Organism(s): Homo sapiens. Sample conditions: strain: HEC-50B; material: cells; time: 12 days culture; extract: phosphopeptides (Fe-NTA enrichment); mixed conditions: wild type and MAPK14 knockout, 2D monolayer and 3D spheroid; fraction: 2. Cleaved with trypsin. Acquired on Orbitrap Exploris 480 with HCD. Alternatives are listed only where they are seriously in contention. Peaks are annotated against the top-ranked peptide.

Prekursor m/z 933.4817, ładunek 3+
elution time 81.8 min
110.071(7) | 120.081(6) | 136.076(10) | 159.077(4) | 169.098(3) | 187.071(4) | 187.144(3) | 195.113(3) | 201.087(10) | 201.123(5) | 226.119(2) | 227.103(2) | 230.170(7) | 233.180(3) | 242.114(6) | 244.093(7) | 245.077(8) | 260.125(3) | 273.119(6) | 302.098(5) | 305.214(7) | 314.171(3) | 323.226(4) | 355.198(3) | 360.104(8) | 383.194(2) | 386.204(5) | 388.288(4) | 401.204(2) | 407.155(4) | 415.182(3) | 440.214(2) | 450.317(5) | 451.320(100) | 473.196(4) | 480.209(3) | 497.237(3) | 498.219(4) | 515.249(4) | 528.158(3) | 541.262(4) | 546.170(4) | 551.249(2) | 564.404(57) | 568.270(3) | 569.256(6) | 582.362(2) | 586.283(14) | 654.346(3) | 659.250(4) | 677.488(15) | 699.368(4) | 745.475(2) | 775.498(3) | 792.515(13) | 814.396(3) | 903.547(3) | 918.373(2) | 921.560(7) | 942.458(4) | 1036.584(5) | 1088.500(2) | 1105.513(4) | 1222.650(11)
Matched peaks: 136.076 imm. Y; 159.077 int TG; 187.071 int GE; 201.087 b2+; 201.123 int IS; 242.114 int TGT-H2O; 244.093 int DQ; 245.077 int ED; 260.125 int TGT; 273.119 int SNA; 302.098 int GED; 305.214 intact tag; 314.171 b3+; 360.104 int DED; 383.194 b4-H2O+; 386.204 int ISNA; 401.204 b4+; 407.155 int DQY; 415.182 int IGED; 451.320 y1+; 497.237 b5-H2O+; 498.219 b5-NH3+; 515.249 b5+; 564.404 y2+; 568.270 b6-H2O+; 569.256 b6-NH3+; 586.283 b6+; 677.488 y3+; 699.368 b7+; 792.515 y4+; 814.396 b8+; 903.547 y5-H2O+; 921.560 y5+; 942.458 b9+; 1036.584 y6+; 1088.500 b10-NH3+; 1105.513 b10+; 1222.650 y8+
Plausible peptides:
* AEISNAIDQYVTGTIGEDEDLIK(+304.21) [0.99]
Formula: C115[13C]7H197N27[15N]2O45; Monoisotopic mass: 2797.4194 Da; Error: +1.4 ppm; Explained intensity: 80%; Bonds covered: 16 of 22; From protein: Bifunctional purine biosynthesis protein ATIC (ATIC, P31939); Protein positions: 485-507; Precursor neutral mass: 2797.423 Da; Order not fixed by the main ion series: A1-E2, V11-I15, G16-E17